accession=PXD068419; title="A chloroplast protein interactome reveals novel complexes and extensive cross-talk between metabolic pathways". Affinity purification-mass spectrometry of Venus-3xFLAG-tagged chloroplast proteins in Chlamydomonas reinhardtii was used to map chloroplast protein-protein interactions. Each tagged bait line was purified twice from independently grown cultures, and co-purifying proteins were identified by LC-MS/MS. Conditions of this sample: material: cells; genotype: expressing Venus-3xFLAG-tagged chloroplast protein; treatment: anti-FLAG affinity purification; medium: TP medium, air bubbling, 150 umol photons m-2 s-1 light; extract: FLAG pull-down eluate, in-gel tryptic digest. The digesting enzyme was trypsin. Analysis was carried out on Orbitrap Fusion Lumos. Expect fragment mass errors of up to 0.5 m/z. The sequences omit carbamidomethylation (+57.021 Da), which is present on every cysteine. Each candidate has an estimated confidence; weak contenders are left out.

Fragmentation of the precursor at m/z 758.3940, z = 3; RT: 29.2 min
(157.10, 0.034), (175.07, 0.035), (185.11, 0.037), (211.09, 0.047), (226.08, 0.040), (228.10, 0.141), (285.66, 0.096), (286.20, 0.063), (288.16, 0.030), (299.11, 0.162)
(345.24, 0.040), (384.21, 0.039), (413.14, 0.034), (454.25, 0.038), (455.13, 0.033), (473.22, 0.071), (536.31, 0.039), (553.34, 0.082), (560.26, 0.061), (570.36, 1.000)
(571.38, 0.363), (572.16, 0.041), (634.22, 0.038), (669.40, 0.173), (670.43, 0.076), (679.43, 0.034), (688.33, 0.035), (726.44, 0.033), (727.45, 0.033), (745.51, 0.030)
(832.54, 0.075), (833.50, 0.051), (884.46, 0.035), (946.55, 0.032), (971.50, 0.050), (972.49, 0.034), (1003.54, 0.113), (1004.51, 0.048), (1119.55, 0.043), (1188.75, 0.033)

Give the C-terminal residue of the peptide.
The residue is arginine (R).

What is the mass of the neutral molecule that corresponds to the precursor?
(m/z − 1.00728) × 3 = 2272.160 Da.

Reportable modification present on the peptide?
None to report.

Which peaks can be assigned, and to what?
ion	m/z
y1-H2O	157.10
y1	175.07
b2-NH3	211.09
b2	228.10
y5^2+	285.66
b3	299.11
y3	345.24
a4	384.21
y4	473.22
y5-NH3	553.34
y10^2+	560.26
y5	570.36
y5 M+1	571.38
y6	669.40
y6 M+1	670.43
b6	726.44
y7	832.54
y7 M+1	833.50
b8	884.46
y8	946.55
b9	971.50
b9 M+1	972.49
y9	1003.54
y9 M+1	1004.51

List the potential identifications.
VQAIKWTGSPSDGNYVPQLGR
Certainty: 99%
Runners-up: n/a

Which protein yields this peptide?
Flagellar associated protein (CHLRE_02g077800v5, A0A2K3E0C1), residues 696 to 716.

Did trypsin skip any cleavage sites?
1 found, after K5.

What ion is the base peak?
m/z 570.36 is assigned as y5, that is, the last 5 residues (PQLGR), charge 1+.